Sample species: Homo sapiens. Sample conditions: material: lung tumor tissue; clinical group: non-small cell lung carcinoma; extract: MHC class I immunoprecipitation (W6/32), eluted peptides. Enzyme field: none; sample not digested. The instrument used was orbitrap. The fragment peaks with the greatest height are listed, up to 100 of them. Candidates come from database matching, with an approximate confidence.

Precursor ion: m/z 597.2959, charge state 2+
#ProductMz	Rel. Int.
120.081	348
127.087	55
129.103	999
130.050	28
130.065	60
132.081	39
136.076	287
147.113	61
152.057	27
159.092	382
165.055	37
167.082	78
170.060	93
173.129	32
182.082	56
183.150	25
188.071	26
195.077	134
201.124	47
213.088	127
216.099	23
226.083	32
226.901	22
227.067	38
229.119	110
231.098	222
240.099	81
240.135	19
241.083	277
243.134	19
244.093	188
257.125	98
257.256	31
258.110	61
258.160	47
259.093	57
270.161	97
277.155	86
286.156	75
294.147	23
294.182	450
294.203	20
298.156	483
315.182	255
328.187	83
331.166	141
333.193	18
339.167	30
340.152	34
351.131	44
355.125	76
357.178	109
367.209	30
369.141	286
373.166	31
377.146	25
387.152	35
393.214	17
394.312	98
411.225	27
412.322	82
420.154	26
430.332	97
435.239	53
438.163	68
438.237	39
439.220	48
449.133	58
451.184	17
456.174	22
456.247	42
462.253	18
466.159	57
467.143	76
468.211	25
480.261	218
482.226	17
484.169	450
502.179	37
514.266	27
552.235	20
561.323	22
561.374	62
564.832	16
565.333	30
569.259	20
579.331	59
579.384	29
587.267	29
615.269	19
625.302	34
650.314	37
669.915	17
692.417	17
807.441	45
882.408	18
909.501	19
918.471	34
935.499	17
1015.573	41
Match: EEQDLVWKF
How sure: 0.99
Formula: C56H80N12O17; Calculated monoisotopic mass: 1192.5764 Da; Backbone bonds with an ion: 6 of 8; Taxon: Homo sapiens; Precursor neutral mass: 1192.577 Da
Peak labels: 120.081: immonium F | 159.092: immonium W | 231.098: a2 | 241.083: b2-H2O | 259.093: b2 | 277.155: y2-NH3 | 294.182: y2 | 328.187: DLV internal | 357.178: QDL internal | 369.141: b3-H2O | 387.152: b3 | 456.247: QDLV internal | 462.253: y3-H2O | 480.261: y3 | 484.169: b4-H2O | 502.179: b4 | 514.266: DLVW internal | 561.323: y4-H2O | 579.331: y4 | 587.267: a5 | 615.269: b5 | 692.417: y5 | 807.441: y6 | 882.408: b7-H2O | 918.471: y7-NH3 | 935.499: y7